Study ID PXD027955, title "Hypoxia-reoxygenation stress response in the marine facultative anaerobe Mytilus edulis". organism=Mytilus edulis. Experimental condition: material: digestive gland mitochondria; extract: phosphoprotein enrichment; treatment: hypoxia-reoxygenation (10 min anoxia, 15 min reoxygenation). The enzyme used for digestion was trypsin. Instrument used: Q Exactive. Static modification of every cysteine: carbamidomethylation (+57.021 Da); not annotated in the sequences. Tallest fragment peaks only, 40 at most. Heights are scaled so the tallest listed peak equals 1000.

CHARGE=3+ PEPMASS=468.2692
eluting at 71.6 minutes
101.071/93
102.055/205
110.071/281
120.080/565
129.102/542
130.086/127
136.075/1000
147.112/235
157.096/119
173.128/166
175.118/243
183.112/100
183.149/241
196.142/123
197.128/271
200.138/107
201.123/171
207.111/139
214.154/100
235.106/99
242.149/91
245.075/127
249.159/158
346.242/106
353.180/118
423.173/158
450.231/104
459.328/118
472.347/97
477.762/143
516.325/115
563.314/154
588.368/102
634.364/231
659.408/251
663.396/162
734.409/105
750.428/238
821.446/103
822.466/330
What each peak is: {"y1 +K": 147.112, "y3 +AK": 346.242, "y4 +L": 459.328, "y5 +E": 588.368, "y6 +A": 659.408, "y7 +Y": 822.466, "b2 +QI": 242.149, "y1-H2O": 129.102, "y1-NH3": 130.086, "b3-H2O": 353.180, "b4-H2O": 450.231, "b5-H2O": 563.314, "a1": 101.071, "a2": 214.154, "imm E": 102.055, "imm Y": 136.075}
Candidate: QIEPIYAELAKK
Conf.: secure, 99%
Runners-up: n/a
Mods: none
Formula: C65H107N15O19
Theoretical neutral mass: 1401.7868 Da
Mass error: -0.7 ppm
Backbone bonds with an ion: 7 of 11
Source protein: Protein disulfide-isomerase (MEDL_18638, A0A8S3RB33)
Taxon: Mytilus edulis